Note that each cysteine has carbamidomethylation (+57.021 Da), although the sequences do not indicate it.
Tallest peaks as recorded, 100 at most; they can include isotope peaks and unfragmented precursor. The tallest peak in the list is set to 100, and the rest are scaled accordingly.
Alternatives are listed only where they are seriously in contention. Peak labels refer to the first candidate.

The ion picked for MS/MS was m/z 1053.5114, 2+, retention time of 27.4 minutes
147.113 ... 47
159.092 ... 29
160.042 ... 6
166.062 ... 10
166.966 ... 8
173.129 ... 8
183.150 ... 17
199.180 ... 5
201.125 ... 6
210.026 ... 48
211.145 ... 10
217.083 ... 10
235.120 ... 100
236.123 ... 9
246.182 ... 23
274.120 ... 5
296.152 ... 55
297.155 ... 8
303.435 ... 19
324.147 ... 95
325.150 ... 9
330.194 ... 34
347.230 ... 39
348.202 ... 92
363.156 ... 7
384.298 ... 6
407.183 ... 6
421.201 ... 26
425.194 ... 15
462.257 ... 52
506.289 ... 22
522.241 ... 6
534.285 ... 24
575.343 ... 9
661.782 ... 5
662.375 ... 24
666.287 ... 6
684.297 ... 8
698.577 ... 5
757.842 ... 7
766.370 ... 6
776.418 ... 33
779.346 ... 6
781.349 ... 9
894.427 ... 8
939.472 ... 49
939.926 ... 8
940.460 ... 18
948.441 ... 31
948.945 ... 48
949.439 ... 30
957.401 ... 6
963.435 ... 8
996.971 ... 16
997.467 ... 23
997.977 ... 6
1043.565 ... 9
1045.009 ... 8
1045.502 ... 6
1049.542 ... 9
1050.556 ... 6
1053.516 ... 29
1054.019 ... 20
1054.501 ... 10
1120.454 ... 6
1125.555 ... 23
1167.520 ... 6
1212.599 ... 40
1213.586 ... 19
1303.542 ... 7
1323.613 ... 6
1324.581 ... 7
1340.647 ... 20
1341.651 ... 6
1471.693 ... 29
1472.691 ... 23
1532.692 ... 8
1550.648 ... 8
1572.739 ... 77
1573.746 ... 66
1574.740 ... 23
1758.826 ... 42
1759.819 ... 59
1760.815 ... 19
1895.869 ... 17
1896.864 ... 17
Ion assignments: 147.113: y1, 246.182: y2, 347.230: y3, 462.257: y4, 575.343: y5, 662.375: y6, 776.418: y7, 939.472: y8, 1125.555: y9, 1212.599: y10, 1340.647: y11, 1471.693: y12, 1572.739: y13, 1758.826: y14, 1895.869: y15, 948.441: y15²⁺, 996.971: y16²⁺, 211.145: b2, 348.202: b3, 534.285: b4, 766.370: b6, 894.427: b7, 1759.819: b14, 1323.613: y11-NH3, 939.926: y15-NH3²⁺, 330.194: b3-H2O, 757.842: b12-NH3²⁺, 183.150: a2, 506.289: a4, 1045.009: precursor-NH3²⁺, 1053.516: precursor²⁺, 173.129: internal SI-CO, 201.125: internal SI, 217.083: internal DT, 235.120: internal PH, 274.120: internal SW, 296.152: internal HW-CO, 324.147: internal HW, 407.183: internal HWT-H2O, 421.201: internal PHW, 425.194: internal HWT, 781.349: internal PHWTMQ, 159.092: imm. W, 236.123: internal PH 13C, 297.155: internal HW-CO 13C, 325.150: internal HW 13C, 948.945: y15²⁺ 13C, 949.439: y15²⁺ 13C2, 997.467: y16²⁺ 13C, 997.977: y16²⁺ 13C2, 1045.502: precursor-NH3²⁺ 13C, 1054.019: precursor²⁺ 13C, 1341.651: y11 13C, 1472.691: y12 13C, 1573.746: y13 13C, 1574.740: y13 13C2, 1760.815: b14 13C, 1896.864: y15 13C
ID: IPHWTMQSWYNSIDTVK - confident
Mods: none
Bond coverage: 16 of 16
Precursor neutral mass: 2105.008 Da
Order not shown by the fragments: none

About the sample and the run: The digesting enzyme was trypsin. Spectra from Q Exactive HF, fragmentation method HCD.